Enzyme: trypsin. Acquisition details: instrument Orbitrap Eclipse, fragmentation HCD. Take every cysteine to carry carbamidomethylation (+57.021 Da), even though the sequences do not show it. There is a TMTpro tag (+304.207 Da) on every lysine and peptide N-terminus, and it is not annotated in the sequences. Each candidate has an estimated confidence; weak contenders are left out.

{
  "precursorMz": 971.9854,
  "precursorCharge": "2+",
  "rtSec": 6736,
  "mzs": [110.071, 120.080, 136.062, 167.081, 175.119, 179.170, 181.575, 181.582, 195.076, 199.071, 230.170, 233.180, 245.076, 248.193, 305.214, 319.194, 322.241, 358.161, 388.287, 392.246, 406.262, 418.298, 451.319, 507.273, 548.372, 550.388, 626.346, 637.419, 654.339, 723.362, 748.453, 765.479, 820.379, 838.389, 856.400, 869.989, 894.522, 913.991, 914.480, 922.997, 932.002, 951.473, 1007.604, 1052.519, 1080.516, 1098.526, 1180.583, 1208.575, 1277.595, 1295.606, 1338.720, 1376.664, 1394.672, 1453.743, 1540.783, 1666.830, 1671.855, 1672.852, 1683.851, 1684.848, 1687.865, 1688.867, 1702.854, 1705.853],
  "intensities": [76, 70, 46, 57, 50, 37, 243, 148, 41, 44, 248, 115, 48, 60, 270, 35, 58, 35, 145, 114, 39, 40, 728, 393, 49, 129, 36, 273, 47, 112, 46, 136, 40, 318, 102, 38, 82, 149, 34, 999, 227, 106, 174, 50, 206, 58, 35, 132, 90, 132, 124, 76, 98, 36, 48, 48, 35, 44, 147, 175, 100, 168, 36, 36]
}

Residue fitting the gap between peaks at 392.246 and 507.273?
The match is aspartate (D): gap 115.027, residue mass 115.027.

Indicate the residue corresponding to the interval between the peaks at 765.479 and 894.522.
A difference of 129.043 is observed; it matches glutamate (E), residue mass 129.043.

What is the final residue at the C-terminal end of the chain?
That is lysine (K).

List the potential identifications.
SDFS[+79.9663]DLEQSVK
Confidence: 99%

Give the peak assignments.
451.319: y1
550.388: y2
637.419: y3
765.479: y4
894.522: y5
1007.604: y6
392.246: b1
507.273: b2
654.339: b3
748.453: y4-NH3
1338.720: y9-H3PO4
1453.743: y10-H3PO4
723.362: b4-H3PO4
838.389: b5-H3PO4
951.473: b6-H3PO4
1080.516: b7-H3PO4
1208.575: b8-H3PO4
1295.606: b9-H3PO4
1394.672: b10-H3PO4
626.346: a3
922.997: precursor-H3PO4²⁺
358.161: internal-DLE
120.080: Imm-F
305.214: intact tag

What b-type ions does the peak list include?
b1, b2 and b3.

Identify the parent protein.
Semaphorin-4D (Sema4d, O09126), residues 779 to 789.

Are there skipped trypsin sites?
It has none.

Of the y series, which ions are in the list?
y1, y2, y3, y4, y5 and y6.